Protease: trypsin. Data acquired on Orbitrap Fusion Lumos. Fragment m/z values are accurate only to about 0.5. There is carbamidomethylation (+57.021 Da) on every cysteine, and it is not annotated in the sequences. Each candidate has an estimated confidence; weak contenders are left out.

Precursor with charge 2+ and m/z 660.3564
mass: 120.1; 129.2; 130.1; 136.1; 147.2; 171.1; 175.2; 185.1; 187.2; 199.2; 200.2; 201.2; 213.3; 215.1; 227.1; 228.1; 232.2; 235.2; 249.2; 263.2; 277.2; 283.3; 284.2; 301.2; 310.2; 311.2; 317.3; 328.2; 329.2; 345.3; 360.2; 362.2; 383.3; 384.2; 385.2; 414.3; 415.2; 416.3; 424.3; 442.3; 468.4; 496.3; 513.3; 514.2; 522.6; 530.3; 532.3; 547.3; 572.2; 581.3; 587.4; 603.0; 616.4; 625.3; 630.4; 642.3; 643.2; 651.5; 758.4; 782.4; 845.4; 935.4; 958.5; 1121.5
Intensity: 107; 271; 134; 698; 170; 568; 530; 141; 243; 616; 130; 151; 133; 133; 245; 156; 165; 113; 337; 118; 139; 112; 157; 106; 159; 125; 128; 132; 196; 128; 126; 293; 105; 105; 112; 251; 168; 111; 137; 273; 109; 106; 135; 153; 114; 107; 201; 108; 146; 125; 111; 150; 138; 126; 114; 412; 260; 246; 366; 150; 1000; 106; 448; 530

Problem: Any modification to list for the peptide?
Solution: None.

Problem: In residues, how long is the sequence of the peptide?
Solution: 12 amino acid residues.

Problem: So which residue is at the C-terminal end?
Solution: Residue: arginine (R).

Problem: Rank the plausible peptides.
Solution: VVYLSGNQNIGR - 0.99

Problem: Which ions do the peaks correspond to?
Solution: immonium Y = 136.1, a2 = 171.1, y1 = 175.2, b2 = 199.2, y2-NH3 = 215.1, y2 = 232.2, y3-NH3 = 328.2, y3 = 345.3, b3 = 362.2, y4-NH3 = 442.3, y5 = 587.4, precursor-H2O^2+ = 651.5, y7 = 758.4, y8 = 845.4, y9 = 958.5, y10 = 1121.5

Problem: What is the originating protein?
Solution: Uncharacterized protein (SPN3US_0175, G5DER8), residues 95 to 106.